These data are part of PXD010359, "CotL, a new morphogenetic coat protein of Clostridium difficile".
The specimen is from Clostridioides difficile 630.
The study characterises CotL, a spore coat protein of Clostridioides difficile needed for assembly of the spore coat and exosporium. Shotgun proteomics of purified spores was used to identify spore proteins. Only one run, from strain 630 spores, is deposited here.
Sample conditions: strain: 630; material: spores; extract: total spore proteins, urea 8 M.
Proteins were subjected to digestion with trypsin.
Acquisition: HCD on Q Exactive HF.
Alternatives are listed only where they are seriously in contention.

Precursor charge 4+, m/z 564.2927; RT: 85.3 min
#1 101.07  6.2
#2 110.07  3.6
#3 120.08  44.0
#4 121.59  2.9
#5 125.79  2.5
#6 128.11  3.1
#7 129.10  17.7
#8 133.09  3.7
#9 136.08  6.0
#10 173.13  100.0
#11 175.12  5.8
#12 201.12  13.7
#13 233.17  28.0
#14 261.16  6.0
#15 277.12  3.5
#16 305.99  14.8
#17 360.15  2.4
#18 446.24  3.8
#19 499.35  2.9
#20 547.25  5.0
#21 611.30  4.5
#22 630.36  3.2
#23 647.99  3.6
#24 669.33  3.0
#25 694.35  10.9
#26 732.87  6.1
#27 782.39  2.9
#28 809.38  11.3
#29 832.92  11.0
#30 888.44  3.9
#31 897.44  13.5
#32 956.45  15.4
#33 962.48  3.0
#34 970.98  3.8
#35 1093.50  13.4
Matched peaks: {"a2": 173.13, "imm(F)": 120.08, "internal-LF-CO": 233.17, "y7": 956.45, "b2": 201.12, "y14++": 897.44, "y8": 1093.50, "y6": 809.38, "y13++": 832.92, "y5": 694.35, "internal-LF": 261.16, "imm(Y)": 136.08, "y1": 175.12, "y8++": 547.25, "y9++": 611.30, "y14-H2O++": 888.44, "y15++": 970.98, "imm(H)": 110.07, "internal-FE": 277.12, "y12++": 782.39}
First choice: TVLFETVKDKHFDNYIER - high, 99%
Modified residues: none
Theoretical neutral mass: 2253.1430 Da
Precursor mass error: -0.6 ppm
Share of listed intensity explained: 80%
Protein: Oxidoreductase (CD630_16230, Q186H7)
Position in protein: 48-65
Organism: Clostridioides difficile
Measured neutral mass: 2253.142 Da
Residues the ladder does not order: T1-V2, V7-D9, N14-E17